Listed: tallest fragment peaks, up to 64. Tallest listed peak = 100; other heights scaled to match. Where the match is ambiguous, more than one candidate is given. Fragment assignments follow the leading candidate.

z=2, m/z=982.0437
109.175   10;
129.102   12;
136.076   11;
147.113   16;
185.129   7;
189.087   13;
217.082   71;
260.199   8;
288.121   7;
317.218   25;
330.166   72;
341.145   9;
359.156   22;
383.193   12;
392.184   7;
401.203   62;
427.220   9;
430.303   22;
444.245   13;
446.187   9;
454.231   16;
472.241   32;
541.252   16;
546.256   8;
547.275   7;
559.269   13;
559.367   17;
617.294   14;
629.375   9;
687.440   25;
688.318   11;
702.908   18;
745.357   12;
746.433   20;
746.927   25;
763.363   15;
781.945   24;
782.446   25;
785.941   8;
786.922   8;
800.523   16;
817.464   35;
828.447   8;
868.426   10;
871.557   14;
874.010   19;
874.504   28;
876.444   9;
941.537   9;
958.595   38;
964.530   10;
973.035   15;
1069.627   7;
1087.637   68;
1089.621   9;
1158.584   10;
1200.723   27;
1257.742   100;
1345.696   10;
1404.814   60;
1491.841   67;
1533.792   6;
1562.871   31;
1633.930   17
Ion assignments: 1257.742: y12; 330.166: b3; 217.082: b2; 1087.637: y10; 1491.841: y14; 401.203: b4; 1404.814: y13; 958.595: y9; 817.464: y16^2+; 472.241: b5; 1562.871: y15; 874.504: y17^2+ iso1; 1200.723: y11; 782.446: y15^2+ iso1; 687.440: y6; 317.218: y3; 781.945: y15^2+; 430.303: y4; 746.433: y14^2+; 874.010: y17^2+; 702.908: y13^2+; 1633.930: y16; 800.523: y7; 147.113: y1; 454.231: b5-H2O; 973.035: precursor-H2O^2+; 763.363: b8; 871.557: y8; 444.245: a5; 559.269: b6; 189.087: a2; 383.193: b4-H2O; 745.357: b8-H2O; 129.102: y1-H2O; 876.444: b9; 629.375: y12^2+; 260.199: y2; 185.129: internal IA; 288.121: internal ESA; 1069.627: y10-H2O; 1533.792: b15
First choice: SEIAASFGIESALKELGLK (confident)
Mods: none; Calculated mass: 1962.0674 Da; Error: +2.8 ppm; Explained intensity: 81%; Backbone bonds with an ion: 16 of 18; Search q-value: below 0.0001; Protein: aldehyde dehydrogenase (NAD(+)) (Celly_1128, F0RFK8); Protein positions: 2-20; Measured neutral mass: 1962.073 Da; Order not shown by the fragments: S1-E2, K14-E15

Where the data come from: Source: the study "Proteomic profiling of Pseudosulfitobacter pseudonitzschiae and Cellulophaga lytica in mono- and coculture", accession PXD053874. The study covers Cellulophaga lytica and Pseudosulfitobacter pseudonitzschiae. Sample details: material: cells from agar colonies; medium: RMAR agar (1.2% agar). Peptides were generated by digestion with trypsin. The instrument in this experiment was Orbitrap Exploris 480; ions were fragmented by HCD.